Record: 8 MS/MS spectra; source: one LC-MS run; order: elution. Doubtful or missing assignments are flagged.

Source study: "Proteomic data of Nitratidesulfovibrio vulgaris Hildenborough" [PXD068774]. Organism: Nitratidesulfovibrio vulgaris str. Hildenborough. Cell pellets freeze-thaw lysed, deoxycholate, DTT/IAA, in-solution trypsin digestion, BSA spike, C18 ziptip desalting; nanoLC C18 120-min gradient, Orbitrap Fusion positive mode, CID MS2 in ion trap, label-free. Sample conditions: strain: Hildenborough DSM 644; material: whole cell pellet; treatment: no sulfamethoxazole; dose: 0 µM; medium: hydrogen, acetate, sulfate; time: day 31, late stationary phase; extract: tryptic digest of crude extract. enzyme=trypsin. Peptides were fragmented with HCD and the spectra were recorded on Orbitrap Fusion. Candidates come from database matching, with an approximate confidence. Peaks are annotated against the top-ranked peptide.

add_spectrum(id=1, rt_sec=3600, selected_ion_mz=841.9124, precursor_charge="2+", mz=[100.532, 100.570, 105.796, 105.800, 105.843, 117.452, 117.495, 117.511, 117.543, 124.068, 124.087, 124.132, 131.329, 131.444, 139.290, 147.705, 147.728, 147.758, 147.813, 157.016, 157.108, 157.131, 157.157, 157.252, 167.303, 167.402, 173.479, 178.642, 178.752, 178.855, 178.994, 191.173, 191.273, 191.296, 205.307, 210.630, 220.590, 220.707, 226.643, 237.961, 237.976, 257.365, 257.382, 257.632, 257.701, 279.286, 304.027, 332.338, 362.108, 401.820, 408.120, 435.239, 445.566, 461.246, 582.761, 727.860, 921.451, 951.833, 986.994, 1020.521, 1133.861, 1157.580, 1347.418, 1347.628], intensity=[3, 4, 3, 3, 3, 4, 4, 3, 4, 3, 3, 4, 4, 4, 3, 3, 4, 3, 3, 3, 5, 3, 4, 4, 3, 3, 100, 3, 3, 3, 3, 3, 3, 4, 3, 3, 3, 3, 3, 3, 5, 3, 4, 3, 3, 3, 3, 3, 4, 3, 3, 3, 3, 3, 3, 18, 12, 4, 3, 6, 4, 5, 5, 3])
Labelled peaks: 157.11 [y1-H2O]; 461.25 [y4]; 727.86 [y13++]; 921.45 [y8]; 1020.52 [y9]; 1157.58 [y10]
Proposed sequence: LDPEAHVTMIDQASR
ID confidence: 0.90
Molecular formula: C70H115N21O25S
Intensity explained: 14%
Bond coverage: 5 of 14
Protein's organism: Nitratidesulfovibrio vulgaris
Measured neutral mass: 1681.810 Da
Residues whose order the peaks leave open: L1-D2, P3-A5, T8-D11, Q12-R15

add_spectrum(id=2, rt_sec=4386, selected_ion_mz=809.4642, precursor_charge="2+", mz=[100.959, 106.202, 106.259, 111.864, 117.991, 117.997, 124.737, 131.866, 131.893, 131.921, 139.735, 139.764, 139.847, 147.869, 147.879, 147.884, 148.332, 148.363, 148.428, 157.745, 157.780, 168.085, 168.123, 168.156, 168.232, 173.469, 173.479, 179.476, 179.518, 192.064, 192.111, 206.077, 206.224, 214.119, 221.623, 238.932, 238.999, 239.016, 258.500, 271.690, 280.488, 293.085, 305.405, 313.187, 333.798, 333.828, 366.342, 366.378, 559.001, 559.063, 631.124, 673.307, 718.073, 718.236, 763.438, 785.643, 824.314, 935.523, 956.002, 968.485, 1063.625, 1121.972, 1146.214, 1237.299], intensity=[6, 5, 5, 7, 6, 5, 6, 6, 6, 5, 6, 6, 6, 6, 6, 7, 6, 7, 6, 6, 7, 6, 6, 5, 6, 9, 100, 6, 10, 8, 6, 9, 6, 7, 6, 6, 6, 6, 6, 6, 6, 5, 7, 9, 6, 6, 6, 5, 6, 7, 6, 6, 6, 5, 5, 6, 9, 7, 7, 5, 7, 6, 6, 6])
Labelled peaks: 214.12 [b2]; 313.19 [b3]; 935.52 [y9]; 1063.63 [y10]
Proposed sequence: NVVIEKSFGSPVITK
ID confidence: 0.90
Molecular formula: C74H124N18O22
Intensity explained: 6%
Bond coverage: 4 of 14
Protein's organism: Nitratidesulfovibrio vulgaris
Measured neutral mass: 1616.914 Da
Residues whose order the peaks leave open: N1-V2, I4-E5, S7-K15

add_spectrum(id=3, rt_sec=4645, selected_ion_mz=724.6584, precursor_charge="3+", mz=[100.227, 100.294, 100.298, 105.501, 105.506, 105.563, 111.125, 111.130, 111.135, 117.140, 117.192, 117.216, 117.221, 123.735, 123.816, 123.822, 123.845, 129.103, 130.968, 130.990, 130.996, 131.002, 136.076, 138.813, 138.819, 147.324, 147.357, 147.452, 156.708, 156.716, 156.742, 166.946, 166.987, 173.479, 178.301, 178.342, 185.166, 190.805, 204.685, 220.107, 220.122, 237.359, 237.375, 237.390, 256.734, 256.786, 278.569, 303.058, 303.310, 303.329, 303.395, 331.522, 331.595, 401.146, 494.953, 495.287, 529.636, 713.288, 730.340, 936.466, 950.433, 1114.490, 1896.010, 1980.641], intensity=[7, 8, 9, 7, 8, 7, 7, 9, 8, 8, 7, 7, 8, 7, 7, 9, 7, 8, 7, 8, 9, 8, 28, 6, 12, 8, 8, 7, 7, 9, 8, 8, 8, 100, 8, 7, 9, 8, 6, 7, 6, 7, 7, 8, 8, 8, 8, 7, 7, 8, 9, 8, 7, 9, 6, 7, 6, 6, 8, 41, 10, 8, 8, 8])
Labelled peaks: 129.10 [y1-H2O]; 136.08 [immonium Y]; 730.34 [y6]; 950.43 [y8]
Proposed sequence: IIGDNTDMYAQGYFAYDSK
ID confidence: 0.60
Measured neutral mass: 2170.953 Da

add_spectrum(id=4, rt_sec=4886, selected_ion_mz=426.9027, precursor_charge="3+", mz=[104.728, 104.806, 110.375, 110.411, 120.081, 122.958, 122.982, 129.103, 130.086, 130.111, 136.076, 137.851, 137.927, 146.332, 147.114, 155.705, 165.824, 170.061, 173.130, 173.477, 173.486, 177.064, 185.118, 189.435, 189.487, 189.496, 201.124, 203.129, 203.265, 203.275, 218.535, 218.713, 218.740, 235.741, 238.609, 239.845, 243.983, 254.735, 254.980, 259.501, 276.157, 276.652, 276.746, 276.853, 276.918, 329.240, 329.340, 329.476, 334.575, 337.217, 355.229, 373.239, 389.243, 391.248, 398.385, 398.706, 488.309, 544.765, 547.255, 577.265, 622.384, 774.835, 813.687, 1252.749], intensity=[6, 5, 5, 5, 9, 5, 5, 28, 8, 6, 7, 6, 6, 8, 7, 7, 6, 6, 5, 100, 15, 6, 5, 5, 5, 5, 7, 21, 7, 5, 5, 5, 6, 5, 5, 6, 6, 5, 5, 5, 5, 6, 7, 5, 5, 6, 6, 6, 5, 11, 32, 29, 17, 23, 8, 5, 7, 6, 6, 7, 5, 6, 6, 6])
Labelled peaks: 120.08 [immonium F]; 129.10 [y1-H2O]; 130.09 [y1-NH3]; 147.11 [y1]; 276.16 [y2]; 389.24 [y3]; 488.31 [y4]; 577.27 [b5]
Proposed sequence: AKFDDLTVLEK
ID confidence: 0.90
Molecular formula: C58H95N13O19
Intensity explained: 15%
Bond coverage: 5 of 10
Protein's organism: Nitratidesulfovibrio vulgaris
Measured neutral mass: 1277.686 Da
Residues whose order the peaks leave open: A1-D5, L6-T7

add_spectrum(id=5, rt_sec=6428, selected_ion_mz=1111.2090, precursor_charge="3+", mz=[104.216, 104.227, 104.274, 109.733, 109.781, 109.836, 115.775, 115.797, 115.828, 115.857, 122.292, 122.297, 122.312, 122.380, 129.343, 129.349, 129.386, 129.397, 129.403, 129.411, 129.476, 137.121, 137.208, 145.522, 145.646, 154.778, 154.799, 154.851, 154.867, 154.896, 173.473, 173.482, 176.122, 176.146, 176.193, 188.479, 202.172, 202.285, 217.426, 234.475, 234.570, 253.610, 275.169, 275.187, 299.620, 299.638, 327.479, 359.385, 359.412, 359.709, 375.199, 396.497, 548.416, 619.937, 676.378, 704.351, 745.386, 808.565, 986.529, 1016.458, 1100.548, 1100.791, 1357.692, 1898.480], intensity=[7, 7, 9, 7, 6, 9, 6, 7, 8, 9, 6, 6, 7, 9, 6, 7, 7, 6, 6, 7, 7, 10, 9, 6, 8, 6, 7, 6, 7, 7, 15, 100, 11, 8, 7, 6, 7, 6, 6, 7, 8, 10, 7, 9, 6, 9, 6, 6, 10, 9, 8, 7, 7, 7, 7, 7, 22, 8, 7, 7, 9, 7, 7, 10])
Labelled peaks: 375.20 [y3]; 745.39 [y7]; 986.53 [y9]; 1357.69 [y12]
Proposed sequence: SATVAASIEQGKEAGQDTTELEEQLAALDAER
ID confidence: 0.60
Measured neutral mass: 3330.605 Da

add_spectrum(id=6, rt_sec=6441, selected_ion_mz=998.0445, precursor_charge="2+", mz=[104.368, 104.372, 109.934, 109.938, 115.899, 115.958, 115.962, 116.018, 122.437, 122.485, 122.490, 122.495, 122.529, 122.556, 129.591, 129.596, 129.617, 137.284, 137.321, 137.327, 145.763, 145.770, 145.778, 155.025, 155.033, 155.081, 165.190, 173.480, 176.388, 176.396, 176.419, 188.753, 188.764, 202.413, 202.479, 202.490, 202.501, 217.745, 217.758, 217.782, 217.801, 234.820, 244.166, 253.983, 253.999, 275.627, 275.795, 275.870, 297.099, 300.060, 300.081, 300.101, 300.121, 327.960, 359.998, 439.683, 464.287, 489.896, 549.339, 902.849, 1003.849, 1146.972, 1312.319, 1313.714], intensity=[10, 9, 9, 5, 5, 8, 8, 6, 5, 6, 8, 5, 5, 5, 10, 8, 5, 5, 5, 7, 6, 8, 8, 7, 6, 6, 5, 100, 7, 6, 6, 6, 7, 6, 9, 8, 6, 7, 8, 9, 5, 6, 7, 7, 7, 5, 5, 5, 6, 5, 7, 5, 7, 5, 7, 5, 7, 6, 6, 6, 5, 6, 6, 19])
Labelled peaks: 244.17 [y2]; 1313.71 [y12]
Proposed sequence: EIGPIATPDVLQFAEGLPK
ID confidence: 0.60
Measured neutral mass: 1994.074 Da

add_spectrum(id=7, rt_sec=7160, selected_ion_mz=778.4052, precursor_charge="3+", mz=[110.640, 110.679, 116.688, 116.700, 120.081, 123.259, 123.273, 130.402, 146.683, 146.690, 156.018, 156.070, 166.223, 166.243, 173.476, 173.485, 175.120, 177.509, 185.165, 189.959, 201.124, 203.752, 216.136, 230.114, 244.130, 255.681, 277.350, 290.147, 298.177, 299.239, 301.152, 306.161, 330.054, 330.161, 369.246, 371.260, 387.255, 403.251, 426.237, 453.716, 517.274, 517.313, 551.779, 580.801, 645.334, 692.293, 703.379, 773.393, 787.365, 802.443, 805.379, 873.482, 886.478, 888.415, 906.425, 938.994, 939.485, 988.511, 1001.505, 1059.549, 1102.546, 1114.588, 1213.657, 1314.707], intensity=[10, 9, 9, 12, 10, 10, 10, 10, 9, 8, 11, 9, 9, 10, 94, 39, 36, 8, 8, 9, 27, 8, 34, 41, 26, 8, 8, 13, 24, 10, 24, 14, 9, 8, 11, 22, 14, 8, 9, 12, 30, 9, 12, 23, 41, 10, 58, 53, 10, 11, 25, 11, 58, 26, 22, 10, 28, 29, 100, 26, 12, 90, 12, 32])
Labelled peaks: 120.08 [immonium F]; 175.12 [y1]; 201.12 [internal TV]; 230.11 [b2]; 290.15 [y2]; 301.15 [b3]; 517.27 [y4]; 645.33 [y5]; 692.29 [b6]; 773.39 [y6]; 787.37 [b7-H2O]; 805.38 [b7]; 886.48 [y7]; 888.42 [b8-H2O]; 906.43 [b8]; 1001.51 [y8]; 1102.55 [b10-H2O]; 1114.59 [y9]; 1213.66 [y10]; 1314.71 [y11]
Proposed sequence: TQAFEDITITVIDLQQNIDR
ID confidence: 0.99
Molecular formula: C101H165N27O36
Intensity explained: 48%
Bond coverage: 15 of 19
Protein's organism: Nitratidesulfovibrio vulgaris
Measured neutral mass: 2332.194 Da
Residues whose order the peaks leave open: T1-Q2, F4-D6, N17-I18

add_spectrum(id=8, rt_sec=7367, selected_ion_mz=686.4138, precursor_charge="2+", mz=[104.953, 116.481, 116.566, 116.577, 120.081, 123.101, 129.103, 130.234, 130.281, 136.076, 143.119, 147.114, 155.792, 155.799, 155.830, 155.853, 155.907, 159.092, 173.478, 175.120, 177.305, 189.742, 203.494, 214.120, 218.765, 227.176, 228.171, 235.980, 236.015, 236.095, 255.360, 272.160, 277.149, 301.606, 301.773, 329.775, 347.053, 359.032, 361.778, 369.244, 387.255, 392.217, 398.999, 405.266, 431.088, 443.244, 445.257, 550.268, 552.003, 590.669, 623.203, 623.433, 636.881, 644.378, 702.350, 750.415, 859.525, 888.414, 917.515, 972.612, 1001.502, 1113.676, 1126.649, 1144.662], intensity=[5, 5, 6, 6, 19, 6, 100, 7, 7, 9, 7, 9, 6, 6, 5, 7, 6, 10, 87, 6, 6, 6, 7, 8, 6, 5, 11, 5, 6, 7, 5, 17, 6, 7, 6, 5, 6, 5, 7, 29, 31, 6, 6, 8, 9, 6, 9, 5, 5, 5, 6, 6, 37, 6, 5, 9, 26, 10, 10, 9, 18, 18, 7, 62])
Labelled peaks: 129.10 [y1-H2O]; 147.11 [y1]; 228.17 [b2]; 272.16 [internal LSA]; 636.88 [y13++]; 859.53 [y9]; 972.61 [y10]; 1126.65 [b12]; 1144.66 [y12]
Proposed sequence: VKGDLGALLSATVK
ID confidence: 0.90
Molecular formula: C61H110N16O19
Intensity explained: 35%
Bond coverage: 6 of 13
Protein's organism: Nitratidesulfovibrio vulgaris
Measured neutral mass: 1370.813 Da
Residues whose order the peaks leave open: G3-D4, G6-T12